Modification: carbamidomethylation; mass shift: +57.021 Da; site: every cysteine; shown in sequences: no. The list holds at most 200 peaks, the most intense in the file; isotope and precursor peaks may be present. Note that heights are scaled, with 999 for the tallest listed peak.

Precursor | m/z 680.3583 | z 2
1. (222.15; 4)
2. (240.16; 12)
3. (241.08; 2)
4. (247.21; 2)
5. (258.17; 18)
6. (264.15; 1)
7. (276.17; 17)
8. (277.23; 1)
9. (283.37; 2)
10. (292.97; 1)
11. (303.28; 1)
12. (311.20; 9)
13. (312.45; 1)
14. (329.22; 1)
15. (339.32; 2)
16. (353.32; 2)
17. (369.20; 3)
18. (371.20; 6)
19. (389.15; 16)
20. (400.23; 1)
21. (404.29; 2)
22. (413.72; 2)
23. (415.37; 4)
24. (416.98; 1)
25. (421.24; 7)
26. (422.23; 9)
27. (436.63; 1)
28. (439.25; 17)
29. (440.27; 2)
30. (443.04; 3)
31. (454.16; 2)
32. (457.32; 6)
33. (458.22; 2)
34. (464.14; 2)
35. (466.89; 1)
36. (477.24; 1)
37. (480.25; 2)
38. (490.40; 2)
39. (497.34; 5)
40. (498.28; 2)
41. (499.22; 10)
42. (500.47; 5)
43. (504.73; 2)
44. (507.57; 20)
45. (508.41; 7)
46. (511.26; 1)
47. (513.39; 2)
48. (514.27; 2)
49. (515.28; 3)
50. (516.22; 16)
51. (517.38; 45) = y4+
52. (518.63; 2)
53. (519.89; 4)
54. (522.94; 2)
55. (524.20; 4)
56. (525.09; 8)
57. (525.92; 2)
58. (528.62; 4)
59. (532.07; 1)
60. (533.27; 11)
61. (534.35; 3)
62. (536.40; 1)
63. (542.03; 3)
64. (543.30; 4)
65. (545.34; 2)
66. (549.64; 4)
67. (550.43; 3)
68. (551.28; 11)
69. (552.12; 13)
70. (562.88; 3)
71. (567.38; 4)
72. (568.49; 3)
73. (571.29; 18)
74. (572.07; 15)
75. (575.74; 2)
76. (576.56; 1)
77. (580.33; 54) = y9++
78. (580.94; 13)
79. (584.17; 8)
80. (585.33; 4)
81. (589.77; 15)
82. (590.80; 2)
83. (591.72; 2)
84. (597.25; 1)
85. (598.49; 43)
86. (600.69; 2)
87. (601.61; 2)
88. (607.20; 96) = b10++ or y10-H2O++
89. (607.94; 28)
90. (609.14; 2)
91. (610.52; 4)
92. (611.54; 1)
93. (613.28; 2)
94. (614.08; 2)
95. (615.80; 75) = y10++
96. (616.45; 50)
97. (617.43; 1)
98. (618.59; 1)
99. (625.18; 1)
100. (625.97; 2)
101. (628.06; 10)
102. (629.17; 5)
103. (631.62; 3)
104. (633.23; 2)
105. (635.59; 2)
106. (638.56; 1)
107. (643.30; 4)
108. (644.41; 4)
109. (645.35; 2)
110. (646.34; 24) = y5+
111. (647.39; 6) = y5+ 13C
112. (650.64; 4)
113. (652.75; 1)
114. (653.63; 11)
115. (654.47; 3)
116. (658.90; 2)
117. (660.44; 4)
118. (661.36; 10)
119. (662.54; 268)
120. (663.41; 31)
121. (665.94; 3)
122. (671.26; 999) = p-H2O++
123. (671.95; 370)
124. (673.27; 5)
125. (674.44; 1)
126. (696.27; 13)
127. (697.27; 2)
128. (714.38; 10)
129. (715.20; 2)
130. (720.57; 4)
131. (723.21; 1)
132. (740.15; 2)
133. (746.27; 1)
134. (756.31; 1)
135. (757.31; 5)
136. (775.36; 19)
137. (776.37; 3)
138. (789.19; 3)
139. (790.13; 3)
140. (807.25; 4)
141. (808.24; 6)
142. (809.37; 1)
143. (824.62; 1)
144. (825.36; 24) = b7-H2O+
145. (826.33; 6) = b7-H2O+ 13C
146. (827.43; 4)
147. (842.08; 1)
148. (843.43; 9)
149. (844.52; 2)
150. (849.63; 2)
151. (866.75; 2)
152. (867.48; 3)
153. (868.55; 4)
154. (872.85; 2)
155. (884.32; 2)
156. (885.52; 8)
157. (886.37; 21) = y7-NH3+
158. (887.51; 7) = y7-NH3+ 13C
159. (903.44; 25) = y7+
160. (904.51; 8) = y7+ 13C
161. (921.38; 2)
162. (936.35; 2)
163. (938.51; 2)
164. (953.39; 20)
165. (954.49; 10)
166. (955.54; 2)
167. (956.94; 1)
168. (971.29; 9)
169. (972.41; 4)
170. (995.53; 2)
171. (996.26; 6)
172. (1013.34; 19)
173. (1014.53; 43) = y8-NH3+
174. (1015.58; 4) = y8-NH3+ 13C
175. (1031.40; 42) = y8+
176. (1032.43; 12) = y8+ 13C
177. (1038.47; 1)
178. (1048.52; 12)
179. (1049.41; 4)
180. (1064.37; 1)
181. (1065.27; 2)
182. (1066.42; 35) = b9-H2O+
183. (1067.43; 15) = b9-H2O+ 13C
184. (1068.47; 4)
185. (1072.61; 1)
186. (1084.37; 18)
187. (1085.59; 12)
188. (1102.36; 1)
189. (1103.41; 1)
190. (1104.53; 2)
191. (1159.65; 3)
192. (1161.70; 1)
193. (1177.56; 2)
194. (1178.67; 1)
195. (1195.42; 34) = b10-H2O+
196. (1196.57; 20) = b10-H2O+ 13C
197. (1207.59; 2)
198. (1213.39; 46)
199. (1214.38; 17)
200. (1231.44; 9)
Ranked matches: {"EAKQQEEKIEK": "90%"}
PTMs: none; Chemical formula: C57H98N16O22; Theoretical neutral mass: 1358.7042 Da; Precursor mass error: -1.6 ppm; Share of listed intensity explained: 49%; Cleavages seen: 6 of 10; Species: Homo sapiens; Precursor neutral mass: 1358.702 Da; Order not shown by the fragments: Q5-E6, K8-K11

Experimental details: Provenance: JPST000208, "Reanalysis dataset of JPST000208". Sample species: Homo sapiens. Sample details: material: cultured cells; health: colorectal cancer; mixed cell lines: SW480 (non-metastatic) and SW620 (metastatic). Protease: trypsin. Source instrument: LTQ Orbitrap Velos. Fragment tolerance: 0.5 m/z.